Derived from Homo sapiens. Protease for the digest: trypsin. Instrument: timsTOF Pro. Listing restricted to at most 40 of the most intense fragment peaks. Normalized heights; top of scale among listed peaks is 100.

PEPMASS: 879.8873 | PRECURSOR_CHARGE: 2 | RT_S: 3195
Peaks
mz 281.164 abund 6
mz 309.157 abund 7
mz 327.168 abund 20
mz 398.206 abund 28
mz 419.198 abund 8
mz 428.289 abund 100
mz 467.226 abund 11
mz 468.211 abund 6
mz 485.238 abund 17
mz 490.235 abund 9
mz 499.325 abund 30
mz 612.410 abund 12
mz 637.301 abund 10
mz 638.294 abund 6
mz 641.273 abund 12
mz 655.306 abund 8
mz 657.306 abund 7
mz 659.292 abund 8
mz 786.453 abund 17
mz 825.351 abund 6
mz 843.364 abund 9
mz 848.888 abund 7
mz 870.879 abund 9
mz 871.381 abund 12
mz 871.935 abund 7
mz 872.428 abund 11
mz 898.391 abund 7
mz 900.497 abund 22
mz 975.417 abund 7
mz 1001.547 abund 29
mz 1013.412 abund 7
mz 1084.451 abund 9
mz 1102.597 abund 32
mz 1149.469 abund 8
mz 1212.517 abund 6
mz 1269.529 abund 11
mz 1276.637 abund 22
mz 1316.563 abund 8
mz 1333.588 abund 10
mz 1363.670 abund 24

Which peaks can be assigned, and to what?
ion	m/z
b4	419.198
b5	490.235
b8-H2O	657.306
b10-H2O	843.364
p-H2O(2+)	870.879
p-NH3(2+)	871.381
y6	898.391
y7	1013.412
y8	1084.451
y10	1212.517
b13	1269.529

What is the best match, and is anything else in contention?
{"LGTM(ox)AGGAADC(pam)SFWER": "99%"}